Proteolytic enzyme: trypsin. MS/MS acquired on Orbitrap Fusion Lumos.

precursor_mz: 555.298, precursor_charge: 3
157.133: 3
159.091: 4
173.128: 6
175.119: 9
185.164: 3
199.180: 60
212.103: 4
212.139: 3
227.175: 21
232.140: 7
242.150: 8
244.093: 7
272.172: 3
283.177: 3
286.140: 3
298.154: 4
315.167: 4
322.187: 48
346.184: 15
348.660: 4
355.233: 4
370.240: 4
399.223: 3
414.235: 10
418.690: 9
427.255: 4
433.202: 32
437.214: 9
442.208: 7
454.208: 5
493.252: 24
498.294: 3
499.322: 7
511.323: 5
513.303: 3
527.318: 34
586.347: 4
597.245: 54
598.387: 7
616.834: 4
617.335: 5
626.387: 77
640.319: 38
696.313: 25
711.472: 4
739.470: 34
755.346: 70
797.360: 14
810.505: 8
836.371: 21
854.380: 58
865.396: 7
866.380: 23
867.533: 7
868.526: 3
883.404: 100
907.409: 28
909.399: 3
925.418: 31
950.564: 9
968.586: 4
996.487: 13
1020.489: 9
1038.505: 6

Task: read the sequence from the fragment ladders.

The precursor at m/z 555.298, charge 3+, has a neutral mass of 1662.872 Da.

The y series is read from the C-terminus and starts from water plus a proton (19.018):
y1 175.119: +156.101 = R
y2 322.187: +147.068 = F
y3 437.214: +115.027 = D
y4 597.245: +160.031 = C(+57.02)
y5 696.313: +99.068 = V
y6 797.360: +101.047 = T
y7 854.380: +57.020 = G
y8 925.418: +71.038 = A
y9 1038.505: +113.087 = L/I
Subtract the last y ion from the whole peptide (MH+): 625.37 = a stretch of undetermined residues

We read the b series from the N-terminus, starting from a proton (1.007):
b ion 315.167: +314.160 = a gap consistent with K + W
b ion 414.235: +99.068 = V
b ion 527.318: +113.083 = L/I
b ion 626.387: +99.069 = V
b ion 739.470: +113.083 = L/I
b ion 810.505: +71.035 = A
b ion 867.533: +57.028 = G
b ion 968.586: +101.053 = T

What the steps support is [314.160 Da]VLVLAGTVC[+57.0215]DFR; they leave the rest open. Each L may be isoleucine.

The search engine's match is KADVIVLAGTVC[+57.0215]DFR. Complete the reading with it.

- KAD: calculated 314.159, observed 314.160
Whole peptide: calculated 1662.876 Da, measured 1662.872.

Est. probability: 99%
Fragment matches: y1 at 175.119 | int. LAG at 242.150 | int. ADV at 286.140 | b3 at 315.167 | y2 at 322.187 | y5^2+ at 348.660 | b7^2+ at 370.240 | int. ADVI at 399.223 | b4 at 414.235 | y7-H2O^2+ at 418.690 | int. DVIV at 427.255 | y3 at 437.214 | y8-H2O^2+ at 454.208 | a5 at 499.322 | b5 at 527.318 | y4 at 597.245 | b6 at 626.387 | y5 at 696.313 | a7 at 711.472 | b7 at 739.470 | y6 at 797.360 | b8 at 810.505 | y7-H2O at 836.371 | y7 at 854.380 | b9 at 867.533 | y8-H2O at 907.409 | y8 at 925.418 | b10-H2O at 950.564 | b10 at 968.586 | y9-H2O at 1020.489 | y9 at 1038.505